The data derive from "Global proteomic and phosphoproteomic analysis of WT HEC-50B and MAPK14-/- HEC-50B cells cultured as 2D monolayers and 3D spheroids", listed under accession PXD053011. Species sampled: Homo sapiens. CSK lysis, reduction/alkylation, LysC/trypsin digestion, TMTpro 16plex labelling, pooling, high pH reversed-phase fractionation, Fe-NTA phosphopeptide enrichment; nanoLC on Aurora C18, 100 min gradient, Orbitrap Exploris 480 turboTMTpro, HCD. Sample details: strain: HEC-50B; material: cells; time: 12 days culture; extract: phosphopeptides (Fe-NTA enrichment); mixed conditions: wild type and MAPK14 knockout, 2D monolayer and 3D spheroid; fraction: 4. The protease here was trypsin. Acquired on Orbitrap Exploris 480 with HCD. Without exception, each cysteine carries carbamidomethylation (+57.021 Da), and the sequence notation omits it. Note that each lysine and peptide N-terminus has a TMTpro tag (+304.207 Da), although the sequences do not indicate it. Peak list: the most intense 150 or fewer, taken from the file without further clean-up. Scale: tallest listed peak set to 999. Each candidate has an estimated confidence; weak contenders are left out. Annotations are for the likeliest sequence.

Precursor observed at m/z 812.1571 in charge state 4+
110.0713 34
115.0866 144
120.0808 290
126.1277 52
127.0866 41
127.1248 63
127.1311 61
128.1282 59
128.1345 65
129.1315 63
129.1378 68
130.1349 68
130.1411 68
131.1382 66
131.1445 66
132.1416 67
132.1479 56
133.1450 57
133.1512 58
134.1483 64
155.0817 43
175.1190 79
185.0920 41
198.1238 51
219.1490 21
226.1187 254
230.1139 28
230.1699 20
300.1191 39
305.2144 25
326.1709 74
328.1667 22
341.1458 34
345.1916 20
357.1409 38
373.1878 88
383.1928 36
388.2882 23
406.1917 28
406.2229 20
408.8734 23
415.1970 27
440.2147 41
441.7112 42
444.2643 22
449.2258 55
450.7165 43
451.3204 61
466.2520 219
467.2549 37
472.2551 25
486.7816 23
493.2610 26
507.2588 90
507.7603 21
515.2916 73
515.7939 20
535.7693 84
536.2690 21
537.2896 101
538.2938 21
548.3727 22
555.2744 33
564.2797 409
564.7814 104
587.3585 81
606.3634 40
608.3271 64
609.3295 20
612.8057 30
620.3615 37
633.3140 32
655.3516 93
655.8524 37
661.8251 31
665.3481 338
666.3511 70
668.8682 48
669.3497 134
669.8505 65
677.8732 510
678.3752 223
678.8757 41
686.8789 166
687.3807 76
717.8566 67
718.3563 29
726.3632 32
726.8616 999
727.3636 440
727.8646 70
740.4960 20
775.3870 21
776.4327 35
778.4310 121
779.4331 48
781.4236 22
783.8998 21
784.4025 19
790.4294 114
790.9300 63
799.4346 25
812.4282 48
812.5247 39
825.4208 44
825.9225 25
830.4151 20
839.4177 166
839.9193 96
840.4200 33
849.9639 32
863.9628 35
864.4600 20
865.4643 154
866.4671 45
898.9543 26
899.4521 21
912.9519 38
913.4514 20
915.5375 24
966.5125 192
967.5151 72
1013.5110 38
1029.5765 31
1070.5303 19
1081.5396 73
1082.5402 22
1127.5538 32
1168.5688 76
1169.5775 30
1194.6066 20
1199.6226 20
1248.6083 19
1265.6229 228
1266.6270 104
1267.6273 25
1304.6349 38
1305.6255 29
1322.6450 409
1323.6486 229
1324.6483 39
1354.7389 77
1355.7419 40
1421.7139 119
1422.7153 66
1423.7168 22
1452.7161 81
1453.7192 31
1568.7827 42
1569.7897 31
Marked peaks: 175.1190 -> y1 +R | 466.2520 -> y4 +PGH | 537.2896 -> y5 +A | 608.3271 -> y6 +A | 665.3481 -> y7 +G | 778.4310 -> y8 +L | 865.4643 -> y9 +S | 966.5125 -> y10 +T | 1081.5396 -> y11 +D | 1168.5688 -> y12 +S | 1265.6229 -> y13 +P | 633.3140 -> y13++ | 1322.6450 -> y14 +G | 661.8251 -> y14++ | 1421.7139 -> y15 +V | 1568.7827 -> y16 +F | 415.1970 -> b5++ | 450.7165 -> b6++ +A | 1013.5110 -> b7 +L | 507.2588 -> b7++ | 1070.5303 -> b8 +G | 535.7693 -> b8++ | 1127.5538 -> b9 +G | 564.2797 -> b9++ | 612.8057 -> b10++ +P | 669.3497 -> b11++ +L | 1452.7161 -> b12 +D | 726.8616 -> b12++ | 775.3870 -> b13++ +P | 839.4177 -> b14++ +Q | 912.9519 -> b15++ +F | 449.2258 -> y4-NH3 | 1304.6349 -> y14-H2O | 587.3585 -> b3-H3PO4 | 406.1917 -> b5-H2O++ | 441.7112 -> b6-H2O++ | 915.5375 -> b7-H3PO4 | 486.7816 -> b8-H3PO4++ | 1029.5765 -> b9-H3PO4 | 515.2916 -> b9-H3PO4++ | 555.2744 -> b9-H2O++ | 620.3615 -> b11-H3PO4++ | 1354.7389 -> b12-H3PO4 | 677.8732 -> b12-H3PO4++ | 717.8566 -> b12-H2O++ | 790.4294 -> b14-H3PO4++ | 830.4151 -> b14-H2O++ | 863.9628 -> b15-H3PO4++ | 1082.5402 -> precursor+++ | 127.0866 -> int GP-CO | 155.0817 -> int GP | 185.0920 -> int PS | 198.1238 -> int PQ-CO | 226.1187 -> int PQ | 300.1191 -> int PSD | 326.1709 -> int PLD | 341.1458 -> int DPQ | 357.1409 -> int GPSD | 373.1878 -> int PQF | 383.1928 -> int GPLD | 472.2551 -> int PQFV | 110.0713 -> H immonium | 120.0808 -> F immonium | 305.2144 -> cleaved tag | 126.1277 -> reporter | 127.1248 -> reporter | 127.1311 -> reporter | 128.1282 -> reporter | 128.1345 -> reporter | 129.1315 -> reporter | 129.1378 -> reporter | 130.1349 -> reporter | 130.1411 -> reporter | 131.1382 -> reporter | 131.1445 -> reporter | 132.1416 -> reporter | 132.1479 -> reporter | 133.1450 -> reporter | 133.1512 -> reporter | 134.1483 -> reporter | 467.2549 -> y4 isotope | 507.7603 -> b7++ isotope | 515.7939 -> b9-H3PO4++ isotope | 536.2690 -> b8++ isotope | 538.2938 -> y5 isotope | 564.7814 -> b9++ isotope | 609.3295 -> y6 isotope | 666.3511 -> y7 isotope | 669.8505 -> b11++ isotope | 678.3752 -> b12-H3PO4++ isotope | 678.8757 -> b12-H3PO4++ 2nd isotope | 718.3563 -> b12-H2O++ isotope | 727.3636 -> b12++ isotope | 727.8646 -> b12++ 2nd isotope | 779.4331 -> y8 isotope | 790.9300 -> b14-H3PO4++ isotope | 839.9193 -> b14++ isotope | 840.4200 -> b14++ 2nd isotope | 864.4600 -> b15-H3PO4++ isotope | 866.4671 -> y9 isotope | 913.4514 -> b15++ isotope | 967.5151 -> y10 isotope | 1169.5775 -> y12 isotope | 1266.6270 -> y13 isotope | 1267.6273 -> y13 2nd isotope | 1323.6486 -> y14 isotope | 1324.6483 -> y14 2nd isotope | 1355.7419 -> b12-H3PO4 isotope | 1422.7153 -> y15 isotope | 1423.7168 -> y15 2nd isotope | 1453.7192 -> b12 isotope | 1569.7897 -> y16 isotope
Possible peptides: {"RGS[Phospho]GSALGGPLDPQFVGPSDTSLGAAPGHR": 0.85, "RGSGS[Phospho]ALGGPLDPQFVGPSDTSLGAAPGHR": 0.15}
These differ only in where the modification sits.
Molecular formula: C130[13C]7H219N40[15N]2O47P
Calculated mass: 3244.5951 Da
Bond coverage: 23 of 29
Order not fixed by the main ion series: R1-S5, P27-H29